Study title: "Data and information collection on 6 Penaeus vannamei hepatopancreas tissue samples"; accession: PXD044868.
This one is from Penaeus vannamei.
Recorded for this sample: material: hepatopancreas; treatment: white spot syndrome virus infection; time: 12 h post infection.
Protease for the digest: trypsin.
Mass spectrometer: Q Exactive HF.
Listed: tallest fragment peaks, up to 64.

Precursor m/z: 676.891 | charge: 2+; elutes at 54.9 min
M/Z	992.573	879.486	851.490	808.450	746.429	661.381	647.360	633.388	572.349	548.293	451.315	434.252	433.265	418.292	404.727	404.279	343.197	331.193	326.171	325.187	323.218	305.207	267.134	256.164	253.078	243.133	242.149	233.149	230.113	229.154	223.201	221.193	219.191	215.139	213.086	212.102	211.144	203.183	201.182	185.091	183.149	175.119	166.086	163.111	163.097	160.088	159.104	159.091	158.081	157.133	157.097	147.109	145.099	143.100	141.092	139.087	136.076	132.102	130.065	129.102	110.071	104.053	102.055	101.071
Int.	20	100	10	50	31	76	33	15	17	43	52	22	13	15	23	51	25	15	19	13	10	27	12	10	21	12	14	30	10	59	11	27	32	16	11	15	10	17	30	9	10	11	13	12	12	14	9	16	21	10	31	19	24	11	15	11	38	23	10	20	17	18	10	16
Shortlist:
1. (itraq8)-ENIFAIQTL [0.99]
Modifications: an iTRAQ 8-plex tag on the N-terminus; Molecular formula: C55[13C]7H101N14[15N]O18; Monoisotopic mass: 1351.7654 Da; Bond coverage: 8 of 8; Protein: ENTH domain-containing protein (C7M84_011436, A0A3R7NYG5); Neutral mass: 1351.767 Da; Termini: one end was not made by the enzyme; Order not fixed by the main ion series: none
Marked peaks:
101.07: imm Q
102.06: imm E
132.10: y1
215.14: y2-H2O
233.15: y2
343.20: y3-H2O
434.25: b1
548.29: b2
633.39: a3
661.38: b3
808.45: b4
851.49: a5
879.49: b5
992.57: b6